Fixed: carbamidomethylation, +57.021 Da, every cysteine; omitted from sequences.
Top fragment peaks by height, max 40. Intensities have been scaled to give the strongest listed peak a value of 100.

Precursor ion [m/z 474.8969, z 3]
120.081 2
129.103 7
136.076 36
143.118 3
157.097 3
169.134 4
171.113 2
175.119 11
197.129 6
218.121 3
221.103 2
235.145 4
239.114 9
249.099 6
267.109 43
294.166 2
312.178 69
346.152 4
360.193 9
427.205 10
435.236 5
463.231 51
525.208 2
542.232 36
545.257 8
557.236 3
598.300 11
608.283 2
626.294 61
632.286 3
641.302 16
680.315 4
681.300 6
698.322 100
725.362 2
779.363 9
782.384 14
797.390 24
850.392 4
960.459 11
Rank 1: HEPVYVGVDDHR [99%]
PTMs: none; Formula: C62H91N19O20; Theoretical neutral mass: 1421.6688 Da; Bond coverage: 9 of 11; Observed mass: 1421.669 Da
Explained peaks:
120.081 2 ?
129.103 7 internal VG-CO
136.076 36 Y immonium
143.118 3 ?
157.097 3 internal VG
169.134 4 internal PV-CO
171.113 2 ?
175.119 11 y1
197.129 6 internal PV
218.121 3 ?
221.103 2 ?
235.145 4 ?
239.114 9 a2
249.099 6 b2-H2O
267.109 43 b2
294.166 2 y2-H2O
312.178 69 y2
346.152 4 b3-H2O
360.193 9 internal PVY
427.205 10 y3
435.236 5 a4
463.231 51 b4
525.208 2 y4-NH3
542.232 36 y4
545.257 8 ?
557.236 3 ?
598.300 11 a5
608.283 2 b5-H2O
626.294 61 b5
632.286 3 ?
641.302 16 y5
680.315 4 y6-H2O
681.300 6 y6-NH3
698.322 100 y6
725.362 2 b6
779.363 9 ?
782.384 14 b7
797.390 24 y7
850.392 4 ?
960.459 11 y8

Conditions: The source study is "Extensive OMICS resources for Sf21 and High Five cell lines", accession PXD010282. The study covers Spodoptera frugiperda and Trichoplusia ni. Sample details: strain: High Five; material: cells; extract: tryptic peptides, high pH reversed-phase prefractionated; method: MaxQuant Andromeda peak list, HCD FTMS. Proteolytic enzyme: trypsin. Peaks come from MaxQuant's processed lists, in which most multiply charged fragments are given as 1+.